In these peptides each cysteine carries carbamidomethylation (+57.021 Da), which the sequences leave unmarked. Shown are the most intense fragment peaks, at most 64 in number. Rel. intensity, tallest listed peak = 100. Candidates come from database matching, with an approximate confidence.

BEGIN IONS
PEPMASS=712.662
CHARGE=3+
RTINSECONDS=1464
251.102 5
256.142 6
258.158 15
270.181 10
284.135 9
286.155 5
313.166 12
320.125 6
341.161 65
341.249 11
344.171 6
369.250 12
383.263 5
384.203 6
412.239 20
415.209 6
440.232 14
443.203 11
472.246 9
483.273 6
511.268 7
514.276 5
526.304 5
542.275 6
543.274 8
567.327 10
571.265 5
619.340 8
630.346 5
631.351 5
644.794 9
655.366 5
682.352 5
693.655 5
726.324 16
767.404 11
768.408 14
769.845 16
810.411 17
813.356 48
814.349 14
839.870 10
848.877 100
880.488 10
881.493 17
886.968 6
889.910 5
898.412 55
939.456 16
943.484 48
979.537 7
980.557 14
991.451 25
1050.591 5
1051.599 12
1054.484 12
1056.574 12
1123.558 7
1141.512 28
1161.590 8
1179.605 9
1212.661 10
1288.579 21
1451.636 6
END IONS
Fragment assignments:
y4	567.327
y5	682.352
y7	810.411
y8	939.456
y9	1054.484
y10	1141.512
y10^2+	571.265
y11	1288.579
y11^2+	644.794
y12	1451.636
y12^2+	726.324
y13^2+	769.845
y14^2+	813.356
y15^2+	848.877
y16^2+	898.412
y17^2+	991.451
y18^3+	693.655
b3	341.161
b4	440.232
b5	511.268
y15-H2O^2+	839.870
y16-NH3^2+	889.910
a3	313.166
a5	483.273
SY internal	251.102
WV internal	286.155
Best hit: GPWVASSYFSDEGADRYTK (prob. 99%)
Bonds covered: 14 of 18; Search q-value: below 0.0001; From protein: Medium-chain fatty acid--CoA ligase (alkK, Q1CYM5); Protein's organism: Myxococcus xanthus; Observed mass: 2134.964 Da; Order not fixed by the main ion series: G13-A14, R16-K19

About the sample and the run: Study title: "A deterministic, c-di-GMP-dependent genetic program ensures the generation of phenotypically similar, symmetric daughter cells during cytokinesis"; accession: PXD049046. Species sampled: Myxococcus xanthus. Digestion of the proteins employed trypsin. Spectra were recorded on Orbitrap Exploris 480 using HCD fragmentation.